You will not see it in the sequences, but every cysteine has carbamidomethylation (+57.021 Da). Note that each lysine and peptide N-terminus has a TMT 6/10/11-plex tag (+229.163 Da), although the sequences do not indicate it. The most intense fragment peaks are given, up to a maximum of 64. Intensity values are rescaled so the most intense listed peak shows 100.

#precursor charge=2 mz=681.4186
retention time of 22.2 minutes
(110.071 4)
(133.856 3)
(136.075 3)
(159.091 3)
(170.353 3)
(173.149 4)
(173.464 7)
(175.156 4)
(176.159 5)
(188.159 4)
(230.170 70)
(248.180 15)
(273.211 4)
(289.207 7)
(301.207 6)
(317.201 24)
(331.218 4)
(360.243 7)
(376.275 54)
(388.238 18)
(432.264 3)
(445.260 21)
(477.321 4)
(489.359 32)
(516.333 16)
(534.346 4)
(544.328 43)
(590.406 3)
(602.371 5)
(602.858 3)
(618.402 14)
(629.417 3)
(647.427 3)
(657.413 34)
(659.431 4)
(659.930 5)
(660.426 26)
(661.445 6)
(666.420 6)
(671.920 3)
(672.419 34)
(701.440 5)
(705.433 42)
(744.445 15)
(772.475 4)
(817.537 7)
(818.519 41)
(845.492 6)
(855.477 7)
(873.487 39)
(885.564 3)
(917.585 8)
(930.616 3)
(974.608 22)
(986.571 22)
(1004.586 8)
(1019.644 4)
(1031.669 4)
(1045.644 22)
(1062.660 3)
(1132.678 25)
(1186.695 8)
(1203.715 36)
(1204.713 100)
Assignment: SAGVLSEIK [99%]
Molecular formula: C55[13C]8H110N12[15N]2O18 | Calculated mass: 1360.8332 Da | Precursor error: -7.7 ppm | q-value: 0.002 | Source protein: Glucanase (CTHT_0031000, G0S477) | Peptide ends: one end was not made by the enzyme | Order not fixed by the main ion series: none
Explained peaks:
(110.071 4) "n/a"
(133.856 3) "n/a"
(136.075 3) "n/a"
(159.091 3) "n/a"
(170.353 3) "n/a"
(173.149 4) "n/a"
(173.464 7) "n/a"
(175.156 4) "n/a"
(176.159 5) "n/a"
(188.159 4) "n/a"
(230.170 70) "intact tag"
(248.180 15) "n/a"
(273.211 4) "n/a"
(289.207 7) "a1"
(301.207 6) "n/a"
(317.201 24) "b1"
(331.218 4) "n/a"
(360.243 7) "a2"
(376.275 54) "y1"
(388.238 18) "b2"
(432.264 3) "n/a"
(445.260 21) "b3"
(477.321 4) "n/a"
(489.359 32) "y2"
(516.333 16) "a4"
(534.346 4) "n/a"
(544.328 43) "b4"
(590.406 3) "n/a"
(602.371 5) "n/a"
(602.858 3) "n/a"
(618.402 14) "y3"
(629.417 3) "a5"
(647.427 3) "n/a"
(657.413 34) "b5"
(659.431 4) "n/a"
(659.930 5) "n/a"
(660.426 26) "n/a"
(661.445 6) "n/a"
(666.420 6) "n/a"
(671.920 3) "n/a"
(672.419 34) "prec-H2O^2+"
(701.440 5) "n/a"
(705.433 42) "y4"
(744.445 15) "b6"
(772.475 4) "n/a"
(817.537 7) "n/a"
(818.519 41) "y5"
(845.492 6) "a7"
(855.477 7) "b7-H2O"
(873.487 39) "b7"
(885.564 3) "n/a"
(917.585 8) "y6"
(930.616 3) "n/a"
(974.608 22) "y7"
(986.571 22) "b8"
(1004.586 8) "n/a"
(1019.644 4) "n/a"
(1031.669 4) "n/a"
(1045.644 22) "y8"
(1062.660 3) "n/a"
(1132.678 25) "n/a"
(1186.695 8) "n/a"
(1203.715 36) "n/a"
(1204.713 100) "n/a"

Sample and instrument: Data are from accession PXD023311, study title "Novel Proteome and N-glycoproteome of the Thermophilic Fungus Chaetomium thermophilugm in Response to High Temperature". Sampled organism(s): Thermochaetoides thermophila. Recorded for this sample: strain: CGMCC 3.17990; material: mycelium; medium: CCM medium; time: 3 days growth; temperature: 30, 50 and 55 °C mixed in one TMT set; fraction: 8. The proteins had been digested by trypsin. Fragment spectra were generated by HCD and measured on Q Exactive Plus.